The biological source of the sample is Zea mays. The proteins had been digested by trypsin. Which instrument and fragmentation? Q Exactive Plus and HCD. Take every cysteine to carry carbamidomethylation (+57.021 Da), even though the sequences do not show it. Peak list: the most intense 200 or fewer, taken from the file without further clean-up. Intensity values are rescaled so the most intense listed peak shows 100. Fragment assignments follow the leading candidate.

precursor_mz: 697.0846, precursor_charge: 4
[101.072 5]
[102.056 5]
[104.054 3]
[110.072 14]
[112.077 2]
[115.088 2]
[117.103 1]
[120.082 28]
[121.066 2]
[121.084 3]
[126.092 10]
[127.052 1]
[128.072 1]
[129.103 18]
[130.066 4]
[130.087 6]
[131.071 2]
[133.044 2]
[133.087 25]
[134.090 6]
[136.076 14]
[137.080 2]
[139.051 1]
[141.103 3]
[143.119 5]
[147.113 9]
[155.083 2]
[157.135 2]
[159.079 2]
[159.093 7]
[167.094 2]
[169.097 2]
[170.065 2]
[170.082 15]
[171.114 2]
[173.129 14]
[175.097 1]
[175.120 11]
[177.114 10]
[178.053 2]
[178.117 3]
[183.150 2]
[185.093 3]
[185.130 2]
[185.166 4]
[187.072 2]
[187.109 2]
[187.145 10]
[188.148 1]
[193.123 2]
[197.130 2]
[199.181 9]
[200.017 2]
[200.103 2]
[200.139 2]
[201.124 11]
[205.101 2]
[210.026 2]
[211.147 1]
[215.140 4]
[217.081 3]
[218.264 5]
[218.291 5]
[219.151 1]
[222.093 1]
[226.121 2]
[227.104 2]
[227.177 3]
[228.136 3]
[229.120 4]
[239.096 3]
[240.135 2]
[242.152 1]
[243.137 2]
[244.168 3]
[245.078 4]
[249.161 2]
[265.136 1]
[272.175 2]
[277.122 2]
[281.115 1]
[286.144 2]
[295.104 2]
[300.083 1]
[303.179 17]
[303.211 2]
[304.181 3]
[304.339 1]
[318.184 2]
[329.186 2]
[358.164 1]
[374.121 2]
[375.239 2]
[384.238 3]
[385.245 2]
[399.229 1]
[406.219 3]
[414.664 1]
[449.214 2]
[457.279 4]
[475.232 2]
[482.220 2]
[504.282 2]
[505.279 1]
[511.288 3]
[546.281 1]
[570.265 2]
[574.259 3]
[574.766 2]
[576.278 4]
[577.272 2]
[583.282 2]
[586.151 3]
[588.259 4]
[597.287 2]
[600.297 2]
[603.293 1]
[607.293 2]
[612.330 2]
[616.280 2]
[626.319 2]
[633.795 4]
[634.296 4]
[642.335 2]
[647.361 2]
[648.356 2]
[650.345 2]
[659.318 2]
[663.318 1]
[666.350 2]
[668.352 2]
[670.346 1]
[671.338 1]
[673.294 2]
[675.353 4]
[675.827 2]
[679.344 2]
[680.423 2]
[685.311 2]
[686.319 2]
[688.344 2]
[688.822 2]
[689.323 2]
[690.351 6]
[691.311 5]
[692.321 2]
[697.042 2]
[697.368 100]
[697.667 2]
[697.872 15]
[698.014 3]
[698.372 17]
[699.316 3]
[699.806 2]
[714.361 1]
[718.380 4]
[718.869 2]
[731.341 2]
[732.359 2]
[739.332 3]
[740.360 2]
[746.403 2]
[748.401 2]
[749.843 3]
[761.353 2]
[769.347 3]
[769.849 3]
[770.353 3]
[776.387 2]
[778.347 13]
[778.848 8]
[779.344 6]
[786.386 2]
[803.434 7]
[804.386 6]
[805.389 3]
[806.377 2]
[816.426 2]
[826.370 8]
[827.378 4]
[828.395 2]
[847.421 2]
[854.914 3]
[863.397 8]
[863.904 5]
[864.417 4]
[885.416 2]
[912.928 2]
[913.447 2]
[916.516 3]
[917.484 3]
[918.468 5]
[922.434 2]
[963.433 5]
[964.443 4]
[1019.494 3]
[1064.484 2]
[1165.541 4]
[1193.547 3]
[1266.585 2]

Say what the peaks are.
175.120 -> y1 +R; 303.179 -> y2 +Q; 475.232 -> y4 +GD; 576.278 -> y5 +T; 739.332 -> y6 +Y; 826.370 -> y7 +S; 963.433 -> y8 +H; 482.220 -> y8^2; 1064.484 -> y9 +T; 1165.541 -> y10 +T; 583.282 -> y10^2; 1266.585 -> y11 +T; 633.795 -> y11^2; 699.316 -> y12^2 +M; 749.843 -> y13^2 +T; 778.347 -> y14^2 +G; 885.416 -> y15^2 +K[Malonyl]; 227.177 -> b2 +IL; 600.297 -> b5 +DEE; 804.386 -> b7 +FG; 917.484 -> b8 +I; 828.395 -> b22^3; 574.259 -> y10-H2O^2; 769.347 -> y14-H2O^2; 786.386 -> b7-H2O; 199.181 -> a2; 776.387 -> a7; 318.184 -> int FGI; 358.164 -> int LDE; 374.121 -> int DEE; 101.072 -> imm. Q; 102.056 -> imm. E; 104.054 -> imm. M; 110.072 -> imm. H; 120.082 -> imm. F; 136.076 -> imm. Y; 121.084 -> imm. F M+1; 137.080 -> imm. Y M+1; 304.181 -> y2 M+1; 574.766 -> y10-H2O^2 M+1; 577.272 -> y5 M+1; 634.296 -> y11^2 M+1; 699.806 -> y12^2 M+1; 769.849 -> y14-H2O^2 M+1; 770.353 -> y14-H2O^2 M+2; 778.848 -> y14^2 M+1; 779.344 -> y14^2 M+2; 805.389 -> b7 M+1; 827.378 -> y7 M+1; 964.443 -> y8 M+1

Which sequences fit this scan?
ILDEEFGIVK[Malonyl]GTMTTTHSYTGDQR, confident